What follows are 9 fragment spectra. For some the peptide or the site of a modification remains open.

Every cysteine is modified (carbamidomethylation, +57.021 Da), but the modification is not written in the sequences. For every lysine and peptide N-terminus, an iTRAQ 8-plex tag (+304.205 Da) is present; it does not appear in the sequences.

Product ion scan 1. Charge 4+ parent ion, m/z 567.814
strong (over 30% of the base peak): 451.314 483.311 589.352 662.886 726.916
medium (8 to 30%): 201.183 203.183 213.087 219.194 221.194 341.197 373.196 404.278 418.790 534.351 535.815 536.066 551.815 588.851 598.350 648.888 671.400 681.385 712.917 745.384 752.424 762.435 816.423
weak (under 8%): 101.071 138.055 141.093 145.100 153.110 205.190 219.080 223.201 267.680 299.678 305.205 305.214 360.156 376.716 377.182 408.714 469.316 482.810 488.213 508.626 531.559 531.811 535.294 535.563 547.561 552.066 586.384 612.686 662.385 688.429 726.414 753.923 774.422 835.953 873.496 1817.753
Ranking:
1) VKEPDFQAM[Oxidation]M[Oxidation]K (99%)
Formula: C79[13C]21H166N23[15N]3O28S2; Matched intensity: 69%; Cleavages seen: 9 of 10
Assignments:
* 451.314 = y1+
* 598.350 = y2+
* 299.678 = y2++
* 745.384 = y3+
* 373.196 = y3++
* 816.423 = y4+
* 408.714 = y4++
* 404.278 = b1+
* 418.790 = b2++
* 483.311 = b3++
* 589.352 = b5++
* 662.886 = b6++
* 726.916 = b7++
* 762.435 = b8++
* 835.953 = b9++
* 534.351 = y2-CH4SO+
* 267.680 = y2-CH4SO++
* 681.385 = y3-CH4SO+
* 341.197 = y3-CH4SO++
* 752.424 = y4-CH4SO+
* 376.716 = y4-CH4SO++
* 753.923 = b8-NH3++
* 551.815 = precursor-CH4SO++++
* 213.087 = PD internal
* 219.080 = AM[Oxidation] internal
* 360.156 = PDF internal
* 488.213 = PDFQ internal
* 774.422 = KEPD internal
* 101.071 = immonium Q
* 305.214 = intact tag
* 552.066 = precursor-CH4SO++++ iso1

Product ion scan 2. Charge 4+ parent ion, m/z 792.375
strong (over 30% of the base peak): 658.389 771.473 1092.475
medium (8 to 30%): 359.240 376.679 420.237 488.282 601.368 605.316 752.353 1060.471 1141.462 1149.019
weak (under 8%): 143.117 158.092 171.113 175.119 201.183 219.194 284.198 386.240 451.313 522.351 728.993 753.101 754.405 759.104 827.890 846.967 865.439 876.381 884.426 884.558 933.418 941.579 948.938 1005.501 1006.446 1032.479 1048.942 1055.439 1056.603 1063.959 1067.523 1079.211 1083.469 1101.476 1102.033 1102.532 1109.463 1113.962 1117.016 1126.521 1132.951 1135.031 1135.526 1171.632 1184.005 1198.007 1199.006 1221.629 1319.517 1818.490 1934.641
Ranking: unassigned

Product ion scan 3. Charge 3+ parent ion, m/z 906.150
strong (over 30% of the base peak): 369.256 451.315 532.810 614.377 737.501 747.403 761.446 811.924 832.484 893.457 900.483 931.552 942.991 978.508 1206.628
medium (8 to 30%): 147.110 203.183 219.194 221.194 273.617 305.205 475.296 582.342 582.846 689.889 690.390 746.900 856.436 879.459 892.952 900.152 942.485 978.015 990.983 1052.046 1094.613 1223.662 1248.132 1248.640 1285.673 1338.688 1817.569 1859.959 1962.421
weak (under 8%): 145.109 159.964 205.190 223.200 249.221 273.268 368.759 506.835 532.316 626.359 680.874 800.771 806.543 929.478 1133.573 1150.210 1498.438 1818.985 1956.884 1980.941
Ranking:
1) KPDDVSQDEYVAFYK (99%)
Formula: C103[13C]21H190N27[15N]3O37; Matched intensity: 73%; Cleavages seen: 12 of 14
Assignments:
* 451.315 = y1+
* 614.377 = y2+
* 761.446 = y3+
* 832.484 = y4+
* 931.552 = y5+
* 1094.613 = y6+
* 1223.662 = y7+
* 1338.688 = y8+
* 737.501 = b1+
* 369.256 = b1++
* 475.296 = b3++
* 532.810 = b4++
* 582.342 = b5++
* 689.889 = b7++
* 747.403 = b8++
* 811.924 = b9++
* 893.457 = b10++
* 942.991 = b11++
* 978.508 = b12++
* 1052.046 = b13++
* 1133.573 = b14++
* 1206.628 = y7-NH3+
* 900.152 = precursor-H2O+++
* 900.483 = precursor-NH3+++
* 690.390 = b7++ iso1

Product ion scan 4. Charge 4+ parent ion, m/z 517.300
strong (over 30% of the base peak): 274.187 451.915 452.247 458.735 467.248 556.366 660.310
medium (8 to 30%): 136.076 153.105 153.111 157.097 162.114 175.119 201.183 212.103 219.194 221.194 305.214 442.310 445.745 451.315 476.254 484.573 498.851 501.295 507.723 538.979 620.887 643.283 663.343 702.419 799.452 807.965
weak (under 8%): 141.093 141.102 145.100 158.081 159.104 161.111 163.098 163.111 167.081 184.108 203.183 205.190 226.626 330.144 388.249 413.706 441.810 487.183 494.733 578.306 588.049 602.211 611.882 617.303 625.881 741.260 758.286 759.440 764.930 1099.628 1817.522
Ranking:
1) M[Oxidation]PNYEDIKK (99%)
Formula: C71[13C]21H152N21[15N]3O26S; Matched intensity: 32%; Cleavages seen: 8 of 8
Assignments:
* 451.315 = y1+
* 442.310 = y2++
* 498.851 = y3++
* 556.366 = y4++
* 620.887 = y5++
* 702.419 = y6++
* 759.440 = y7++
* 807.965 = y8++
* 538.979 = y8+++
* 452.247 = b1+
* 663.343 = b3+
* 611.882 = y5-H2O++
* 501.295 = precursor-CH4SO++++
* 136.076 = immonium Y
* 305.214 = intact tag

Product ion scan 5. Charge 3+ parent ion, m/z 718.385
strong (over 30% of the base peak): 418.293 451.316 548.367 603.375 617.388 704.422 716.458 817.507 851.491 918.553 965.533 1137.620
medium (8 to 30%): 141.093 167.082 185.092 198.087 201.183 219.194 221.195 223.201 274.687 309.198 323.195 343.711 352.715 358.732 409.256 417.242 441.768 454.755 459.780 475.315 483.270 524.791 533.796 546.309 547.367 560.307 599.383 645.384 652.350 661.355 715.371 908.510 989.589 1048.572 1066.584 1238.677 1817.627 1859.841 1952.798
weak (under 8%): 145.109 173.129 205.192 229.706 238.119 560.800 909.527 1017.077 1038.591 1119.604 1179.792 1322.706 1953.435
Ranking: none found

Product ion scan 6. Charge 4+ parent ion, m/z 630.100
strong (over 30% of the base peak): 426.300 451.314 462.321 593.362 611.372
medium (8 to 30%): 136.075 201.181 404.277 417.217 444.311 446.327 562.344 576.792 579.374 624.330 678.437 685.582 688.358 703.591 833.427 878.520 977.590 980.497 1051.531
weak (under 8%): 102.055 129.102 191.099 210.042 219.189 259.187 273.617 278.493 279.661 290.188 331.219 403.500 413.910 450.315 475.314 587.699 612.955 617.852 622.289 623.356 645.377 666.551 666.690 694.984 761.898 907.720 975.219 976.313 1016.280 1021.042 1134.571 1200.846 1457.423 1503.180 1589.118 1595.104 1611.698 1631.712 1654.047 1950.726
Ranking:
1) VANEDFATLQFVEAVQK (99%)
Formula: C100[13C]14H181N27[15N]2O34; Matched intensity: 23%; Cleavages seen: 10 of 16
Assignments:
* 451.314 = y1+
* 579.374 = y2+
* 290.188 = y2++
* 678.437 = y3+
* 878.520 = y5+
* 977.590 = y6+
* 404.277 = b1+
* 475.314 = b2+
* 833.427 = b5+
* 980.497 = b6+
* 1051.531 = b7+
* 562.344 = y2-NH3+
* 617.852 = y8-H2O++
* 1134.571 = b8-H2O+
* 102.055 = immonium E

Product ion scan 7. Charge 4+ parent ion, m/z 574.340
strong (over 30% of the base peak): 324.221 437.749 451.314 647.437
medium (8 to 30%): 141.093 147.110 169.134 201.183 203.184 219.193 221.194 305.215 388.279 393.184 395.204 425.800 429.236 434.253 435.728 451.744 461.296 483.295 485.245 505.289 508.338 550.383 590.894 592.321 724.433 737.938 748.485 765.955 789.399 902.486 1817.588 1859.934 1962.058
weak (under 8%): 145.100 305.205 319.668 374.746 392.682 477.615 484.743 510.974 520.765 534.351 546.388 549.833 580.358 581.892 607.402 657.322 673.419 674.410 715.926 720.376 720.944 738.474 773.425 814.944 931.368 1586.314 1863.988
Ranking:
1) EASQS[Phospho]LLKTPVK picked at isotope +1 (99%)
Formula: C78[13C]21H174N24[15N]3O31P; Matched intensity: 47%; Cleavages seen: 9 of 11
Assignments:
* 451.314 = y1+
* 550.383 = y2+
* 647.437 = y3+
* 324.221 = y3++
* 748.485 = y4+
* 374.746 = y4++
* 590.894 = y5++
* 434.253 = b1+
* 505.289 = b2+
* 592.321 = b3+
* 720.376 = b4+
* 773.425 = b8++
* 581.892 = y5-H2O++
* 789.399 = b5-H3PO4+
* 902.486 = b6-H3PO4+
* 724.433 = b8-H3PO4++
* 814.944 = b9-H2O++
* 534.351 = KT internal
* 546.388 = LK internal
* 305.215 = intact tag

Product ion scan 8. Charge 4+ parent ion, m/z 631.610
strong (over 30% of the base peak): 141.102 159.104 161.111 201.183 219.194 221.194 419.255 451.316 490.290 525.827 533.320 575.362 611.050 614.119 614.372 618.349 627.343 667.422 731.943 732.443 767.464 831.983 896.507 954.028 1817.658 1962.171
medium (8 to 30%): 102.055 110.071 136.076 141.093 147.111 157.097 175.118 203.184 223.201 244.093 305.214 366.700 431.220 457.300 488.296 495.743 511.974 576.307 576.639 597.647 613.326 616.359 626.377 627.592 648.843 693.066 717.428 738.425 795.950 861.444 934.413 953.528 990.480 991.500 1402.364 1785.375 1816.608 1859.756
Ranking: no peptide assigned

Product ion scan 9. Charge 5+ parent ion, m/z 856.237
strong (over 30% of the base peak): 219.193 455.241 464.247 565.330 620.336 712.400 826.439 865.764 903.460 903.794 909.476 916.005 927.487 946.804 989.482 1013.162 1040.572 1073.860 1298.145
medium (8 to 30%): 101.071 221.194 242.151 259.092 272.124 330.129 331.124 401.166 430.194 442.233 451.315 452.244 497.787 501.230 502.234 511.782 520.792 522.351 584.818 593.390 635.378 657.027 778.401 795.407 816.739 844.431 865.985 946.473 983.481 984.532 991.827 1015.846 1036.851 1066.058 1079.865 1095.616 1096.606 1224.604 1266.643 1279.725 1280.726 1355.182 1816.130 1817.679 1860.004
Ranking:
1) M[Oxidation]IFNTLQAAEEIFDSDYHTEALM[Oxidation]KEDAAK picked at isotope +1 (99%)
Formula: C167[13C]21H295N44[15N]3O61S2; Matched intensity: 55%; Cleavages seen: 21 of 28
Assignments:
* 451.315 = y1+
* 522.351 = y2+
* 593.390 = y3+
* 635.378 = y6++
* 916.005 = y11++
* 984.532 = y12++
* 1066.058 = y13++
* 778.401 = y15+++
* 1224.604 = y16++
* 816.739 = y16+++
* 1298.145 = y17++
* 865.764 = y17+++
* 903.460 = y18+++
* 946.473 = y19+++
* 989.482 = y20+++
* 1013.162 = y21+++
* 1036.851 = y22+++
* 452.244 = b1+
* 565.330 = b2+
* 712.400 = b3+
* 826.439 = b4+
* 927.487 = b5+
* 1040.572 = b6+
* 909.476 = b5-H2O+
* 242.151 = LQ internal
* 259.092 = EE internal
* 272.124 = AAE internal
* 330.129 = AEE internal
* 401.166 = AAEE internal
* 101.071 = immonium Q
* 903.794 = y18+++ iso1
* 946.804 = y19+++ iso1

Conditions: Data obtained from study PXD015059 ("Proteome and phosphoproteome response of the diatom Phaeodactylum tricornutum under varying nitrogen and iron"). Material from Phaeodactylum tricornutum was analysed. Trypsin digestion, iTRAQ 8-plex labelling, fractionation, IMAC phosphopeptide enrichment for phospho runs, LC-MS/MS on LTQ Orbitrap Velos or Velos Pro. Acquired on LTQ Orbitrap Velos.